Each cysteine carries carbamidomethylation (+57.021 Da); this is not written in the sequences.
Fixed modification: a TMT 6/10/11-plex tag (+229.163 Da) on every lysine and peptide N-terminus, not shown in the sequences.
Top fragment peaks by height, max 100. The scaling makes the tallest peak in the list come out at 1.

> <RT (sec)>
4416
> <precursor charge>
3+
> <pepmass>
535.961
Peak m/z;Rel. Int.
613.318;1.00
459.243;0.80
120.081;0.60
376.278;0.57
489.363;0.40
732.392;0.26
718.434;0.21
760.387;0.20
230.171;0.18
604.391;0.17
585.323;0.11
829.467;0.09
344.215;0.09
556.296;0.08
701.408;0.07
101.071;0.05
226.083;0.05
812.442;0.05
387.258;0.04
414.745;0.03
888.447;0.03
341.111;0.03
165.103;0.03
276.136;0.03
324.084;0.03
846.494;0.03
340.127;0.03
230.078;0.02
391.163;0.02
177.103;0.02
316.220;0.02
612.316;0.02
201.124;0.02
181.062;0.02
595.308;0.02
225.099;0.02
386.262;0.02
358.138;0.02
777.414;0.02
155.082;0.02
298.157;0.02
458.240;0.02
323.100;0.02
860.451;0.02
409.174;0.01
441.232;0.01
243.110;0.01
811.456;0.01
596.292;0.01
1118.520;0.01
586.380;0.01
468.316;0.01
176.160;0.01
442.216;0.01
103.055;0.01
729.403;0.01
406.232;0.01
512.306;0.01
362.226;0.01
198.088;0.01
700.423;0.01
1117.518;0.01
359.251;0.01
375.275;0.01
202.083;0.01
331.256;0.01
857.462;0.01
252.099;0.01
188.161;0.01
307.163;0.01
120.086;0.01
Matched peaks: imm. Q 101.071 | imm. F 120.081 | internal PG 155.082 | internal ND-CO 202.083 | internal ND 230.078 | whole tag 230.171 | internal QN 243.110 | internal FQ 276.136 | a1 316.220 | b1 344.215 | internal QND 358.138 | y1-NH3 359.251 | y1 376.278 | y5-H2O^2 414.745 | b2-H2O 441.232 | b2-NH3 442.216 | b2 459.243 | y2 489.363 | b3 556.296 | a4 585.323 | y3-H2O 586.380 | b4-H2O 595.308 | b4-NH3 596.292 | y3 604.391 | b4 613.318 | y4-H2O 700.423 | y4-NH3 701.408 | y4 718.434 | a5 732.392 | b5 760.387 | y5-NH3 829.467 | y5 846.494 | a6 860.451 | b6 888.447 | b8 1117.518 | b8 isotope 1118.520
Likeliest peptide: NDPGFQNDLK
Reliability: very high
Could also be: none close
Molecular formula: C65[13C]8H114N16[15N]2O22 | Calculated monoisotopic mass: 1604.8564 Da | Bonds covered: 9 of 9 | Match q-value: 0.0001 | Organism: Desulfitobacterium hafniense | Measured neutral mass: 1604.861 Da | Stretches of unproven order: none

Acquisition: Sample from Desulfitobacterium hafniense DCB-2. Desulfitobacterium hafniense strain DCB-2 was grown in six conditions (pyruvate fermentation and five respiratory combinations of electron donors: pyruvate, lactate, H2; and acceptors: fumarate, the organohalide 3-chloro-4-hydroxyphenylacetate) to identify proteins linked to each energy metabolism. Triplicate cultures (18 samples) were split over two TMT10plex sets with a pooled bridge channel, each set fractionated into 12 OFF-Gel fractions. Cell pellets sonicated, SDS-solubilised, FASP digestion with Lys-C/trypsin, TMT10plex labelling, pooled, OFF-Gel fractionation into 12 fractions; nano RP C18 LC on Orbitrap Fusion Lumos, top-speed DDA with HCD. Sample conditions: strain: DCB-2; material: cells; extract: OFF-Gel peptide fraction; fraction: 01. Proteolysis: trypsin. Fragmentation was carried out by HCD, with Orbitrap Fusion Lumos as the instrument.